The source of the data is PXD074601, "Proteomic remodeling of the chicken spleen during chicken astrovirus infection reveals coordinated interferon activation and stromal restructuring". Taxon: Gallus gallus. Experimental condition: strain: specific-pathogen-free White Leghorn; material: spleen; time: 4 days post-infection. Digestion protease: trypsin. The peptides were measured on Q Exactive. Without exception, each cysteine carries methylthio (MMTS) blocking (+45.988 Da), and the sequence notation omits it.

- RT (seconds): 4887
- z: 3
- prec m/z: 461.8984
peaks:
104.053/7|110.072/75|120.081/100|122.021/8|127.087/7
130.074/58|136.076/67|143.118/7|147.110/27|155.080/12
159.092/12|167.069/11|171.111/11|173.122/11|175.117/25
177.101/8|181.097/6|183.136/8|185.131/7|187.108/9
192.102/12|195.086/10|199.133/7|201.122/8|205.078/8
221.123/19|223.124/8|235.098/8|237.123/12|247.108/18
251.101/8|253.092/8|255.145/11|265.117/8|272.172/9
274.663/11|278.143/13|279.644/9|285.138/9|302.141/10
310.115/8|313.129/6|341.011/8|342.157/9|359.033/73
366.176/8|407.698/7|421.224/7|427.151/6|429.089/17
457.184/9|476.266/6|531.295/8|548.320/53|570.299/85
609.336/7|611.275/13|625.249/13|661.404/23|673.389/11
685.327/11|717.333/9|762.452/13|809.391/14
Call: PGFFHLDPSNPR
Estimated confidence: confident, 99%
Error: +0.2 ppm
Order taken from the database: P1-G2, F3-L6, S9-N10
Interpreted peaks: 110.07 = immonium H | 120.08 = immonium F | 127.09 = a2 | 155.08 = b2 | 175.12 = y1 | 237.12 = y4²⁺ | 255.15 = y2-NH3 | 272.17 = y2 | 366.18 = internal HLD | 407.70 = b7²⁺ | 570.30 = y5 | 685.33 = y6